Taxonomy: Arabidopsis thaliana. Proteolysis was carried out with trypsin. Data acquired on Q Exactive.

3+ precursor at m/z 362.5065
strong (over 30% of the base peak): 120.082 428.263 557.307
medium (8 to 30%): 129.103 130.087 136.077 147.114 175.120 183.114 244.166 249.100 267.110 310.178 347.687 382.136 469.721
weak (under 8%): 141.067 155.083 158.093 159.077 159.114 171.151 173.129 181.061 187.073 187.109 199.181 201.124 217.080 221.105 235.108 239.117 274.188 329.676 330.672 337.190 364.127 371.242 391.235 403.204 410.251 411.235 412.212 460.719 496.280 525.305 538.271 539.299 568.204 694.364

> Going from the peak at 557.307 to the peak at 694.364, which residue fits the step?
The observed gap, 137.057, agrees with the residue mass of histidine (H), 137.059.

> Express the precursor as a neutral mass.
The calculation (m/z − 1.00728) × 3 returns 1084.498 Da.

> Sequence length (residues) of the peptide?
9 residues in total.

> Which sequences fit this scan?
FDEHEGPVR
Posterior probability: 0.99
Runners-up: none in contention

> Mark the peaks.
120.082 [immonium F], 155.083 [int GP], 158.093 [y1-NH3], 159.077 [int EG-CO], 175.120 [y1], 187.073 [int EG], 235.108 [a2], 239.117 [int EH-CO], 249.100 [int EH-H2O], 267.110 [int EH], 274.188 [y2], 347.687 [y6++], 364.127 [int DEH-H2O], 371.242 [y3], 382.136 [int DEH], 403.204 [y7-H2O++], 410.251 [y4-H2O], 411.235 [y4-NH3], 412.212 [y7++], 428.263 [y4], 460.719 [y8-H2O++], 469.721 [y8++], 539.299 [y5-H2O], 557.307 [y5], 694.364 [y6]

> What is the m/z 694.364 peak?
The identity of the m/z 694.364 peak is y6: the last 6 residues (HEGPVR), charge 1+.

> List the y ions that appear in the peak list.
y1, y2, y3, y4, y5, y6, y7 and y8.

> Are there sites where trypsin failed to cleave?
The peptide contains none.

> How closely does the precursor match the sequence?
m/z calculated: 362.5052. Resulting error: +3.6 ppm.